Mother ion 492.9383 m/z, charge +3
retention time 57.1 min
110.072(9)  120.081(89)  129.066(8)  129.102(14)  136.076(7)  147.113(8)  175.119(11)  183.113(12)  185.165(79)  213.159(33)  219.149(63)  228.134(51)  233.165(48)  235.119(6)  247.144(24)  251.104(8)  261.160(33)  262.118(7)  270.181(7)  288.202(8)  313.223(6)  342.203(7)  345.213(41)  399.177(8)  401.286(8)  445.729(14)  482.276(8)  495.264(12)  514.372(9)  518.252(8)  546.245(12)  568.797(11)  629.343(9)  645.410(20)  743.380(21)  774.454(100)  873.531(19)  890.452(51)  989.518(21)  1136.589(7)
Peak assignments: 147.113 [y1 +K], 345.213 [y3 +PT], 482.276 [y4 +H], 629.343 [y5 +F], 743.380 [y6 +N], 890.452 [y7 +F], 445.729 [y7^2+], 989.518 [y8 +V], 495.264 [y8^2+], 1136.589 [y9 +F], 568.797 [y9^2+], 129.066 [b2 +AG], 228.134 [b3 +V], 129.102 [y1-H2O], 270.181 [int GVL], 399.177 [int NFH], 546.245 [int FNFH], 110.072 [Imm-H], 120.081 [Imm-F]
Call: AGVLFVFNFHPTK
Est. probability: 99%
Runners-up: none
Modified residues: none
Formula: C73H105N17O16
Calculated monoisotopic mass: 1475.7925 Da
Precursor mass error: +0.4 ppm
Bonds covered: 10 of 12
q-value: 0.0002
Protein: 1,4-alpha-glucan branching enzyme (PSYICH_LOCUS12677, A0A9P0GJT3)
Protein's organism: Psylliodes chrysocephalus
Neutral mass: 1475.793 Da
Order taken from the database: A1-G2, P11-T12

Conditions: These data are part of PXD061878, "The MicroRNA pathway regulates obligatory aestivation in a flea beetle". organism=Psylliodes chrysocephalus. Recorded for this sample: material: whole body, adult females (pool of 4). Digested with trypsin. Run on Q Exactive, fragmented with HCD.